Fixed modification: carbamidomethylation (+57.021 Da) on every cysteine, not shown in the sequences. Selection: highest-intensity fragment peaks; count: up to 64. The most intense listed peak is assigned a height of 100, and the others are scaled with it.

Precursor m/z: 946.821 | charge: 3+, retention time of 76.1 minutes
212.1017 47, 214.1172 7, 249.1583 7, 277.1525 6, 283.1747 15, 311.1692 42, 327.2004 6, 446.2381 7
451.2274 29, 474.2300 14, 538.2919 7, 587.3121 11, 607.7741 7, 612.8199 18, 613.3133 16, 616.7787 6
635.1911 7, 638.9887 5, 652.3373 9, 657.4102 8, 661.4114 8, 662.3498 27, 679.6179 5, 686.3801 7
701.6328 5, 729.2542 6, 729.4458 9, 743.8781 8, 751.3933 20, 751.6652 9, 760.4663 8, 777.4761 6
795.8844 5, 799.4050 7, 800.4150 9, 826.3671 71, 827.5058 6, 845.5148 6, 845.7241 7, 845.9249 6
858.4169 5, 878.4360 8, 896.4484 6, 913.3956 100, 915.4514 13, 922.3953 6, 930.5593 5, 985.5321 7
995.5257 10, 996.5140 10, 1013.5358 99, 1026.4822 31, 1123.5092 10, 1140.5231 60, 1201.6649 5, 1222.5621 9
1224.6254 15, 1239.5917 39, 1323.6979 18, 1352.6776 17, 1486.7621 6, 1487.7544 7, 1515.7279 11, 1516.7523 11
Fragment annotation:
y(3): 451.23
y(6): 826.37
y(7): 913.40
y(8): 1026.48
y(9): 1140.52
y(10): 1239.59
y(11): 1352.68
y(12): 1515.73
b(5): 538.29
b(6): 652.34
b(7): 751.39
b(9): 1013.54
b(11): 1224.63
b(11)²⁺: 612.82
b(12): 1323.70
b(12)²⁺: 662.35
b(13): 1486.76
b(13)²⁺: 743.88
b(14)²⁺: 800.42
y(9)-NH3: 1123.51
y(10)-NH3: 1222.56
y(13)-NH3²⁺: 799.41
b(8)-H2O: 896.45
b(9)-H2O: 995.53
b(9)-NH3: 996.51
internal-PN: 212.10
internal-NV: 214.12
internal-YL-CO: 249.16
internal-YL: 277.15
internal-VPN: 311.17
internal-LVN: 327.20
internal-YVPN: 474.23
internal-PNVYL: 587.31
internal-PNVYLV: 686.38
b(13)+i: 1487.75
Likeliest peptide: TISVHNVYVPNVYLVNLSPYDFER
Estimated probability: 99%
Lower-ranked matches: nothing close
PTMs: none
Molecular formula: C132H196N32O38
Theoretical neutral mass: 2837.4388 Da
Explained intensity: 79%
Protein's organism: Moorella thermoacetica

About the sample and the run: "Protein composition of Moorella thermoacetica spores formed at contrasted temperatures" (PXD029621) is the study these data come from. The material is from Moorella thermoacetica ATCC 39073. Spores lysed by bead beating, proteins given a short SDS-PAGE migration and in-gel trypsin digestion; nanoLC C18 75-min gradient on a Q Exactive Plus, data-dependent HCD, label-free spectral counting. Conditions of this sample: strain: ATCC 39073; material: spores; treatment: sporulation at 55 °C; medium: meat liver agar; extract: total spore protein extract. Digestion: trypsin. The instrument was Exactive Plus, and the fragmentation method was HCD.